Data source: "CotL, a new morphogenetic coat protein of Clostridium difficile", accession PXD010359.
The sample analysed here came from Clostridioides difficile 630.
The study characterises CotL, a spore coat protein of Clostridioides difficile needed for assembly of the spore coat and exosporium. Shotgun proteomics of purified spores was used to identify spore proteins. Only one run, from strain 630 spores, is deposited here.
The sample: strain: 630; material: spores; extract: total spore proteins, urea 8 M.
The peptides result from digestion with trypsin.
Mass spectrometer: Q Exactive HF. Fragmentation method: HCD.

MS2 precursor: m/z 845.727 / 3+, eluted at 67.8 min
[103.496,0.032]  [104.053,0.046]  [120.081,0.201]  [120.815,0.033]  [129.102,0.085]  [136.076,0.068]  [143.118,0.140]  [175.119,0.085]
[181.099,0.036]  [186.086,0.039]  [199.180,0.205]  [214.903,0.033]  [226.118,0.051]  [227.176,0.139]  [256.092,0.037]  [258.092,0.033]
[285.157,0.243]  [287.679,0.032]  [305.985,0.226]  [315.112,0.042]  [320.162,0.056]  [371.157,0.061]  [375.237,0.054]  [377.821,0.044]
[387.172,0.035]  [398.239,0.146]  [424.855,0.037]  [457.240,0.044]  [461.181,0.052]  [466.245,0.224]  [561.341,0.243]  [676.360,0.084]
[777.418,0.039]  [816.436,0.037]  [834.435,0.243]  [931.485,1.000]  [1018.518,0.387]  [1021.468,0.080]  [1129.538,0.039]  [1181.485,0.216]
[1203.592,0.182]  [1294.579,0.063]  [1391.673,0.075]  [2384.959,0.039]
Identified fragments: y1 at 175.119, y3 at 375.237, y5 at 561.341, y6 at 676.360, y7 at 777.418, y8 at 834.435, y9 at 931.485, y9^2 at 466.245, y10 at 1018.518, y12 at 1203.592, y14 at 1391.673, b2 at 227.176, y8-18 at 816.436, y9-18^2 at 457.240, y11-17 at 1129.538, a2 at 199.180, internal GQ at 186.086, internal PC(cam) at 258.092, internal C(cam)GP at 315.112, internal PGTD at 371.157, Imm-M at 104.053
Best match: ILENSC(cam)GPC(cam)IGMGQSPGTDSVSLR 0.90
PTMs: carbamidomethylation on C6 and carbamidomethylation on C9
Formula: C102H171N31O38S3
Matched intensity: 62%
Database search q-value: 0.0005
Protein match: Aconitate hydratase (Citrate hydro-lyase) (acnB, Q18A28)
Taxon: Clostridioides difficile
Order taken from the database: E3-I10, G11-M12, G13-Q14, S20-V21, S22-L23